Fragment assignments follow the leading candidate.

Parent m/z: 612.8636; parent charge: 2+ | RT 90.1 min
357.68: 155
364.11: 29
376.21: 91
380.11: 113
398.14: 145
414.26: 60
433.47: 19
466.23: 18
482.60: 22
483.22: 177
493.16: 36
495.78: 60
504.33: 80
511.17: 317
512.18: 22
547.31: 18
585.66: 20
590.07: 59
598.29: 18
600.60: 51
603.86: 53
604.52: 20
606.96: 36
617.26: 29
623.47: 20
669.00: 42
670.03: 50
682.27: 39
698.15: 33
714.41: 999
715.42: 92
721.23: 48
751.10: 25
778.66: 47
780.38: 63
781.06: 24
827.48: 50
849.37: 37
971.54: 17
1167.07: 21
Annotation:
mz,ion
376.21,y1
504.33,y2
617.26,y3
714.41,y4
357.68,y4²⁺
827.48,y5
414.26,y5²⁺
495.78,y6²⁺
398.14,b3
511.17,b4
721.23,b6
849.37,b7
380.11,b3-H2O
493.16,b4-H2O
483.22,a4
603.86,precursor-H2O²⁺
512.18,b4 iso1
715.42,y4 iso1
Top candidate: FSYLPIQK(+229.16)
Conf.: near certain
Close rivals: -
Modified residues: a TMT 6/10/11-plex tag on K8
Chemical formula: C57[13C]4H94N11[15N]O14
Precursor error: +0.8 ppm
Share of listed intensity explained: 79%
Source protein: Integrin alpha-6 (ITGA6, P23229)
Species: Homo sapiens
Observed mass: 1223.713 Da

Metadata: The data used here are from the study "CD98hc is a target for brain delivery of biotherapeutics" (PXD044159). The sample under study is from Homo sapiens. The peptides come from proteins digested with trypsin. The instrument was Orbitrap Fusion, and the fragmentation method was CID. Expect fragment mass errors of up to 0.5 m/z.